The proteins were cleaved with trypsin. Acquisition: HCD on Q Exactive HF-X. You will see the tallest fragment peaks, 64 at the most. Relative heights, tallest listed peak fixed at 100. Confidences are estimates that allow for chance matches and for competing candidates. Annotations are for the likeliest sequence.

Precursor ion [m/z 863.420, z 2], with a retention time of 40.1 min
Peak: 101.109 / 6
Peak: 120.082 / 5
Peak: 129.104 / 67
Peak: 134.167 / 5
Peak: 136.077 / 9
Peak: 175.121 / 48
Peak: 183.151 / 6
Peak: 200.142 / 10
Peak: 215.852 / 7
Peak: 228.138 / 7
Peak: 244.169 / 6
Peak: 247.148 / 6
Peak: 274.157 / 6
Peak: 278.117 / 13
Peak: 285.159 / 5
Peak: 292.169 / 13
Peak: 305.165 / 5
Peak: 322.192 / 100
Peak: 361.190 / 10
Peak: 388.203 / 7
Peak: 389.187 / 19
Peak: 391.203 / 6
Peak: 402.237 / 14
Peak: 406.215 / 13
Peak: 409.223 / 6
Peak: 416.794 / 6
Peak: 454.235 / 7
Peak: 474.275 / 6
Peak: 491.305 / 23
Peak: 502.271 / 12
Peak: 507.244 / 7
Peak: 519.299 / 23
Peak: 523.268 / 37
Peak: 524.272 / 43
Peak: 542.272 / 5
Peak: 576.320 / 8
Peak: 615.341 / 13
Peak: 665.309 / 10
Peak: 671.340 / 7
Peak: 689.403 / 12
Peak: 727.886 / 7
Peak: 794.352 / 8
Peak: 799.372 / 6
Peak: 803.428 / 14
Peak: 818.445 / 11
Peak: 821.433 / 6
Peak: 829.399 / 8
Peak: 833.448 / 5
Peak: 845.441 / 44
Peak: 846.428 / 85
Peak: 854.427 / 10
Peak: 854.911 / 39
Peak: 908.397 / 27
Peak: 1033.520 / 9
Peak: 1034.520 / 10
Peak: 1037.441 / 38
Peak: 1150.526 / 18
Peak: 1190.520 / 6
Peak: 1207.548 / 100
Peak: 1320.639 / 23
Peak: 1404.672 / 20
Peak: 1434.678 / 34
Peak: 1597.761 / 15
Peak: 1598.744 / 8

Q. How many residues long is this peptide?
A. Residues: 14.

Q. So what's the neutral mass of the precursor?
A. 1724.825 Da, i.e. (m/z − 1.00728) × 2.

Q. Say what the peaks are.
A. 175.121 = y1 +R | 322.192 = y2 +F | 665.309 = y5 +NND | 794.352 = y6 +E | 908.397 = y7 +N | 1037.441 = y8 +E | 1150.526 = y9 +I | 1207.548 = y10 +G | 1320.639 = y11 +I | 1434.678 = y12 +N | 799.372 = y13^2 +Y | 292.169 = b2 +KY | 406.215 = b3 +N | 519.299 = b4 +I | 576.320 = b5 +G | 689.403 = b6 +I | 818.445 = b7 +E | 305.165 = y2-17 | 1190.520 = y10-17 | 274.157 = b2-18 | 388.203 = b3-18 | 389.187 = b3-17 | 502.271 = b4-17 | 101.109 = a1 | 491.305 = a4 | 854.911 = prec-17^2 | 200.142 = internal NI-28 | 228.138 = internal NI | 278.117 = internal YN | 285.159 = internal NIG | 391.203 = internal YNI | 120.082 = Imm-F | 136.077 = Imm-Y

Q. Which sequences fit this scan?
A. KYNIGIENENNDFR (fairly high)

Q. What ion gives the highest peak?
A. m/z 322.192 is y2: the last 2 residues (FR), charge 1+.